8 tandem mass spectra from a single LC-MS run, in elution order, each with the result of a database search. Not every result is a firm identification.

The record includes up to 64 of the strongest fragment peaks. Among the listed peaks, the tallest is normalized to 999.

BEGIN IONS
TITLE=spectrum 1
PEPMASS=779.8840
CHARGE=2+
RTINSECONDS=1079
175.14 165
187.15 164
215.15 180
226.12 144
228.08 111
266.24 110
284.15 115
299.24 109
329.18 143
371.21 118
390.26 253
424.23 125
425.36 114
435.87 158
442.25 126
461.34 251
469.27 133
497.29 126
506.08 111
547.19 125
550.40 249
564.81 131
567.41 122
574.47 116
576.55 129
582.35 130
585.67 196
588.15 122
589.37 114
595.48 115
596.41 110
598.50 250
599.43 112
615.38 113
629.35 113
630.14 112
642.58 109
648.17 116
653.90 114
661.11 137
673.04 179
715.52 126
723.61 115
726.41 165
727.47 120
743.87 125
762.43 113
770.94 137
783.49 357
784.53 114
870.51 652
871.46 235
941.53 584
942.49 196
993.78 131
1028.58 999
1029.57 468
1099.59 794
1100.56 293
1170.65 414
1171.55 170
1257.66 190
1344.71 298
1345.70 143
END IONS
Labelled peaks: 175.14 = y(1), 187.15 = a(2), 215.15 = b(2), 284.15 = b(3)-18, 371.21 = b(4)-18, 390.26 = y(3), 435.87 = y(8)^2, 442.25 = b(5)-18, 461.34 = y(4), 598.50 = y(5), 599.43 = y(5) isotope, 673.04 = y(14)^2, 723.61 = y(15)^2, 726.41 = y(6), 770.94 = p-18^2, 783.49 = y(7), 784.53 = y(7) isotope, 870.51 = y(8), 871.46 = y(8) isotope, 941.53 = y(9), 942.49 = y(9) isotope, 1028.58 = y(10), 1029.57 = y(10) isotope, 1099.59 = y(11), 1100.56 = y(11) isotope, 1170.65 = y(12), 1171.55 = y(12) isotope, 1257.66 = y(13), 1344.71 = y(14), 1345.70 = y(14) isotope
Interpretation: LTSSAASASGQHASQR, probability 99%
Error: +2.5 ppm
Stretches of unproven order: S14-Q15

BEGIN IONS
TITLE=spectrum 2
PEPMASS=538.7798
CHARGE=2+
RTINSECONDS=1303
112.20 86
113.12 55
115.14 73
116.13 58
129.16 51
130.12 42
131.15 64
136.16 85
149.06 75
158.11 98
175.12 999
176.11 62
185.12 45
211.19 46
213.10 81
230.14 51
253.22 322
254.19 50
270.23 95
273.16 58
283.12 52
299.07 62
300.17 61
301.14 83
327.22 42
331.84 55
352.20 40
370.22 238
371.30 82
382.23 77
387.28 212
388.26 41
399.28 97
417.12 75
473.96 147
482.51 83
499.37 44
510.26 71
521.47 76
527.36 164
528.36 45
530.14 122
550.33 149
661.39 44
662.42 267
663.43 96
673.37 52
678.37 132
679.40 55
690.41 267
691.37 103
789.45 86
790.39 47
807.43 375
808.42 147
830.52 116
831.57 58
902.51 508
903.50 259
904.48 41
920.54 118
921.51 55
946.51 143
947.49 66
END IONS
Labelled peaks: 136.16 = imm(Y), 158.11 = y(1)-17, 175.12 = y(1), 253.22 = b(2)-17, 270.23 = b(2), 273.16 = y(2)-17, 370.22 = y(3)-17, 382.23 = b(3)-17, 387.28 = y(3), 388.26 = y(3) isotope, 399.28 = b(3), 482.51 = y(7)^2, 499.37 = a(4), 510.26 = b(4)-17, 527.36 = b(4), 528.36 = b(4) isotope, 530.14 = p-18^2, 550.33 = y(4), 661.39 = y(5)-17, 662.42 = a(5), 673.37 = b(5)-17, 678.37 = y(5), 679.40 = y(5) isotope, 690.41 = b(5), 691.37 = b(5) isotope, 789.45 = y(6)-18, 807.43 = y(6), 808.42 = y(6) isotope, 902.51 = b(7), 903.50 = b(7) isotope, 946.51 = y(7)-17, 947.49 = y(7)-17 isotope
Interpretation: LREQYPDR, probability 99%
Error: +3.7 ppm
Stretches of unproven order: P6-D7

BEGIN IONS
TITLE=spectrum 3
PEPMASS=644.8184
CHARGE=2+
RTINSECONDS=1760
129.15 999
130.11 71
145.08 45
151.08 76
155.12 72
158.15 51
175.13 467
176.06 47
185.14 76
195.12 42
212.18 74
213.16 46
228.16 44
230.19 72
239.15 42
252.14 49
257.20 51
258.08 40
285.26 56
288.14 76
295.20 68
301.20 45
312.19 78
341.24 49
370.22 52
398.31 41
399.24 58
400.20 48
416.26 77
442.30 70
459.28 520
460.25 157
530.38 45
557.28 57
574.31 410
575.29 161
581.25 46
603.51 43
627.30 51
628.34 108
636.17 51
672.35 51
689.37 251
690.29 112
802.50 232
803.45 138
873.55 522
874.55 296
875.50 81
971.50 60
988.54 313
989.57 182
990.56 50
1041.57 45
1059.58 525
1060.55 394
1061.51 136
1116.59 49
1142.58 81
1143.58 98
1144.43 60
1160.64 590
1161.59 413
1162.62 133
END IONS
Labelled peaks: 158.15 = y(1)-17, 175.13 = y(1), 212.18 = b(2)-18, 230.19 = b(2), 295.20 = y(2)-17, 301.20 = b(3), 312.19 = y(2), 398.31 = b(4)-18, 399.24 = b(4)-17, 416.26 = b(4), 442.30 = y(3)-17, 459.28 = y(3), 460.25 = y(3) isotope, 530.38 = y(9)^2, 557.28 = y(4)-17, 574.31 = y(4), 575.29 = y(4) isotope, 672.35 = y(5)-17, 689.37 = y(5), 690.29 = y(5) isotope, 802.50 = y(6), 803.45 = y(6) isotope, 873.55 = y(7), 874.55 = y(7) isotope, 971.50 = y(8)-17, 988.54 = y(8), 989.57 = y(8) isotope, 1041.57 = y(9)-18, 1059.58 = y(9), 1060.55 = y(9) isotope, 1142.58 = y(10)-18, 1143.58 = y(10)-17, 1144.43 = y(10)-17 isotope, 1160.64 = y(10), 1161.59 = y(10) isotope
Interpretation: KTADALDDFHR, probability 99%
Error: +1.2 ppm
Stretches of unproven order: none

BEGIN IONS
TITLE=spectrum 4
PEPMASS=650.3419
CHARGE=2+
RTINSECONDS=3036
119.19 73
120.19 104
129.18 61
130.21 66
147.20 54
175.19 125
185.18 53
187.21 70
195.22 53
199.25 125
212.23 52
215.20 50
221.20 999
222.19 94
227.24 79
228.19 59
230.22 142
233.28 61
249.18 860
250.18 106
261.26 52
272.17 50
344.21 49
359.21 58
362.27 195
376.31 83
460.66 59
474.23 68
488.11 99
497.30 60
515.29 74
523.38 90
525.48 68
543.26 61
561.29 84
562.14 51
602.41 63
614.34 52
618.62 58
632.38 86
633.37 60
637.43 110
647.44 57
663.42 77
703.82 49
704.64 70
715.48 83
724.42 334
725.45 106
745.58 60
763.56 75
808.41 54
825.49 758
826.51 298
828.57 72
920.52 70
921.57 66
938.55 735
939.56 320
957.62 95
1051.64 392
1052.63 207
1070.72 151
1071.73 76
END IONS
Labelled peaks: 120.19 = imm(F), 175.19 = y(1), 221.20 = a(2), 249.18 = b(2), 272.17 = y(2)-17, 344.21 = b(3)-18, 359.21 = y(3)-17, 362.27 = b(3), 376.31 = y(3), 523.38 = y(4), 637.43 = y(5), 663.42 = b(6), 724.42 = y(6), 725.45 = y(6) isotope, 808.41 = y(7)-17, 825.49 = y(7), 826.51 = y(7) isotope, 920.52 = y(8)-18, 938.55 = y(8), 939.56 = y(8) isotope, 1051.64 = y(9), 1052.63 = y(9) isotope
Interpretation: TFILTSNFSNR, probability 99%
Error: +5.6 ppm
Stretches of unproven order: T1-F2, S9-N10

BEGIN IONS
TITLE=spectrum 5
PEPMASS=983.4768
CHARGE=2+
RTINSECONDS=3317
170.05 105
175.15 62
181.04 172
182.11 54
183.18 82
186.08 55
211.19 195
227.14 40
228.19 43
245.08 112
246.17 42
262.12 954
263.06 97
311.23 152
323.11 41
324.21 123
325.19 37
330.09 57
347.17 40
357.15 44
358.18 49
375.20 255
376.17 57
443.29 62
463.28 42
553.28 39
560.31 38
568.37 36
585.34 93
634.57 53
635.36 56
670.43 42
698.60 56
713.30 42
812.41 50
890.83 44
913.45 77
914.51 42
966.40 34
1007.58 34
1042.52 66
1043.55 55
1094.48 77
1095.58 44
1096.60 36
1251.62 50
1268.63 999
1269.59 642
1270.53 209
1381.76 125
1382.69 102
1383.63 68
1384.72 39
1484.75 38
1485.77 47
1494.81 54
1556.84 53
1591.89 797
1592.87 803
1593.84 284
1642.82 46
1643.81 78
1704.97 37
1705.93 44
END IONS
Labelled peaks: 175.15 = y(1), 245.08 = b(2)-17, 262.12 = b(2) or y(2), 347.17 = a(3), 357.15 = b(3)-18, 358.18 = b(3)-17, 375.20 = b(3), 376.17 = b(3) isotope, 553.28 = y(5), 568.37 = b(5)-17, 585.34 = b(5), 670.43 = a(6), 713.30 = y(6), 812.41 = y(7), 913.45 = y(8), 914.51 = y(8) isotope, 1042.52 = y(9), 1043.55 = y(9) isotope, 1251.62 = y(11)-17, 1268.63 = y(11), 1269.59 = y(11) isotope, 1381.76 = y(12), 1382.69 = y(12) isotope, 1494.81 = y(13), 1591.89 = y(14), 1592.87 = y(14) isotope
Interpretation: NM[+15.9949]IPLLPEETVC[+57.0215]GYASR, probability 80%; or NM[+15.9949]IPLLPEETVC[+57.0215]GYSAR, probability 20%
The order of two neighbouring residues is in doubt.

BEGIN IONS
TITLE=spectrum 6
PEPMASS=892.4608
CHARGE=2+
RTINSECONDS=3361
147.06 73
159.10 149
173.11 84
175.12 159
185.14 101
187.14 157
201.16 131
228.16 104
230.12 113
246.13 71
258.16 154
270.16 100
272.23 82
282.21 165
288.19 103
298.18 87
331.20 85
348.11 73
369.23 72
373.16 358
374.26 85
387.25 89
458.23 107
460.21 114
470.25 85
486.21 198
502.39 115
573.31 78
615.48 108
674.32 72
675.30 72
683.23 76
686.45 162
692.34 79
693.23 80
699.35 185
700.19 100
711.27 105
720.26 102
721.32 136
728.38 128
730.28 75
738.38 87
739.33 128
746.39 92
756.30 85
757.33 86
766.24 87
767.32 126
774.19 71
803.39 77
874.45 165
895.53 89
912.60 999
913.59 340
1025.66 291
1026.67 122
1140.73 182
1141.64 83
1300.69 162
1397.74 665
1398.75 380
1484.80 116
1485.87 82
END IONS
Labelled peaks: 159.10 = a(2), 175.12 = y(1), 187.14 = b(2), 228.16 = y(2)-18, 246.13 = y(2), 272.23 = a(3), 282.21 = b(3)-18, 369.23 = b(4)-18, 374.26 = y(3), 387.25 = b(4), 502.39 = y(4), 615.48 = y(5), 686.45 = y(6), 699.35 = y(12)^2, 895.53 = y(8)-17, 912.60 = y(8), 913.59 = y(8) isotope, 1025.66 = y(9), 1026.67 = y(9) isotope, 1140.73 = y(10), 1141.64 = y(10) isotope, 1300.69 = y(11), 1397.74 = y(12), 1398.75 = y(12) isotope, 1484.80 = y(13), 1485.87 = y(13) isotope
Interpretation: VSLSPC[+57.0215]DLPEALQQAR, probability 99%
Error: +7.6 ppm
Stretches of unproven order: V1-S2, P9-E10

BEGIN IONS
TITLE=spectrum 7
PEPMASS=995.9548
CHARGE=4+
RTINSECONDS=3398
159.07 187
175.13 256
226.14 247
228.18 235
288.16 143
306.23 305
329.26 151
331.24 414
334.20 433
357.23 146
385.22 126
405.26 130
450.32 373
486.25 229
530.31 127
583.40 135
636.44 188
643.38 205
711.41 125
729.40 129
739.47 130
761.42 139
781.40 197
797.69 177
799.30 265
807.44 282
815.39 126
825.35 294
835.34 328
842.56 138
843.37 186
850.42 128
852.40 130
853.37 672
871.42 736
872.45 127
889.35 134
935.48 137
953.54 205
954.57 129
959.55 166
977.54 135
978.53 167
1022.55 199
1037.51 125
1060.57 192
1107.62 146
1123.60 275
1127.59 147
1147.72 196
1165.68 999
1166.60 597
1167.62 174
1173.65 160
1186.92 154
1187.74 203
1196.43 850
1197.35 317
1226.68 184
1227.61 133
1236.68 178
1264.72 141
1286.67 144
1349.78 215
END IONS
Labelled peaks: 159.07 = imm(W), 306.23 = a(2), 334.20 = b(2), 405.26 = b(3), 450.32 = y(3), 583.40 = y(10)^2, 636.44 = y(5), 761.42 = b(6), 852.40 = y(7), 935.48 = y(8)-18, 953.54 = y(8), 954.57 = y(8) isotope, 1147.72 = y(19)^2, 1165.68 = y(10), 1166.60 = y(10) isotope, 1196.43 = y(20)^2, 1264.72 = y(11)
Interpretation: FWAPQMEWGIENTPSQEQYQEHVPDTTDADFRK, probability 90%
Error: +3.8 ppm
Stretches of unproven order: F1-W2, P4-M6, E7-T13, S15-H22, P24-D25, T27-D28, A29-D30, F31-K33

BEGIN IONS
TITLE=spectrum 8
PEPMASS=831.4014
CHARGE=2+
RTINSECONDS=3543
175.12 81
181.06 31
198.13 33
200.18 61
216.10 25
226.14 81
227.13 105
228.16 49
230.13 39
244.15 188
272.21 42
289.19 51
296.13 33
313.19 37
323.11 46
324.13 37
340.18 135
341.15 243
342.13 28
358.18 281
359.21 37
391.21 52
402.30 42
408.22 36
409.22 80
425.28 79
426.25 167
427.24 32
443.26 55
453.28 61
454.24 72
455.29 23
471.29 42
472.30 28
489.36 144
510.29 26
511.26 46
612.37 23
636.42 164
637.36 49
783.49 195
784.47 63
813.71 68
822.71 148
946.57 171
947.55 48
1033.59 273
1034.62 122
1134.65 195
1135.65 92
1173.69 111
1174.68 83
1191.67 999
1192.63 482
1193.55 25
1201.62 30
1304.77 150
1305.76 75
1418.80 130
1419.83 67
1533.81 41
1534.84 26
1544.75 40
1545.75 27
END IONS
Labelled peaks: 175.12 = y(1), 216.10 = a(2), 226.14 = b(2)-18, 227.13 = b(2)-17, 244.15 = b(2), 272.21 = y(2)-17, 289.19 = y(2), 340.18 = b(3)-18, 341.15 = b(3)-17, 358.18 = b(3), 359.21 = b(3) isotope, 402.30 = y(3), 443.26 = a(4), 453.28 = b(4)-18, 454.24 = b(4)-17, 455.29 = b(4)-17 isotope, 471.29 = b(4), 489.36 = y(4), 510.29 = b(5)-18, 511.26 = b(5)-17, 612.37 = b(6)-17, 636.42 = y(5), 637.36 = y(5) isotope, 783.49 = y(6), 784.47 = y(6) isotope, 822.71 = p-18^2, 946.57 = y(7), 947.55 = y(7) isotope, 1033.59 = y(8), 1034.62 = y(8) isotope, 1134.65 = y(9), 1135.65 = y(9) isotope, 1173.69 = b(10) or y(10)-18, 1191.67 = y(10), 1192.63 = y(10) isotope, 1304.77 = y(11), 1305.76 = y(11) isotope, 1418.80 = y(12), 1419.83 = y(12) isotope, 1533.81 = y(13), 1534.84 = y(13) isotope
Interpretation: QDNIGTSYFFSLNR, probability 99%
Error: +2.2 ppm
Stretches of unproven order: none

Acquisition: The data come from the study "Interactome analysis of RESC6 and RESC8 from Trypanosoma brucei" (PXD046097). Sampled organism(s): Trypanosoma brucei. The sample: strain: procyclic form 29-13; material: mitochondrial extract; extract: streptavidin pulldown of biotinylated proteins; genotype: RESC8-TurboID, RESC14 RNAi. Protease used: trypsin. Run on Orbitrap Fusion Lumos, fragmented with HCD. Fragment masses are of low resolution, good to about 0.5 m/z.